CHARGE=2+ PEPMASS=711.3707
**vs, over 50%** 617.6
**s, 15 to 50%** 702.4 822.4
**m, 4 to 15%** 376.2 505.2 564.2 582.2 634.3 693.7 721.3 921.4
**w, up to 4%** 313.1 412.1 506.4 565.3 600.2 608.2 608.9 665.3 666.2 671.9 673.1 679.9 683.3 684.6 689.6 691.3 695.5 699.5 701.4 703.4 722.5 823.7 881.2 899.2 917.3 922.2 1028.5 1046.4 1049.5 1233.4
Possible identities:
1. STPSQVTSEEK(tmt) (confidence 99%)
Theoretical neutral mass: 1420.7248 Da | Precursor error: +1.4 ppm | Explained intensity: 78% | Bonds covered: 7 of 10 | Protein match: Microtubule-associated protein 1A (Map1a, Q9QYR6) | Residues: 2623-2633
Peak identities:
617.6 y_9++
822.4 y_5
702.4 precursor-H2O++
505.2 y_2
721.3 y_4
921.4 y_6
376.2 y_1
634.3 y_3
582.2 b_6-H2O
600.2 b_6
1046.4 b_10
683.3 b_7-H2O
917.3 b_9
506.4 y_2 isotope
722.5 y_4 isotope

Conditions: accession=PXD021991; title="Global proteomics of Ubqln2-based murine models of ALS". Organisms in this study: Homo sapiens and Mus musculus. Recorded for this sample: material: hippocampus; tmt channels: Ubqln2 knockout and wild type littermates mixed; method: TMT10-plex SPS-MS3, Orbitrap Fusion; fraction: 4. For digestion, trypsin was used. Fragment ions were generated by CID. Fragments were measured at unit resolution, so match them within 0.5 m/z.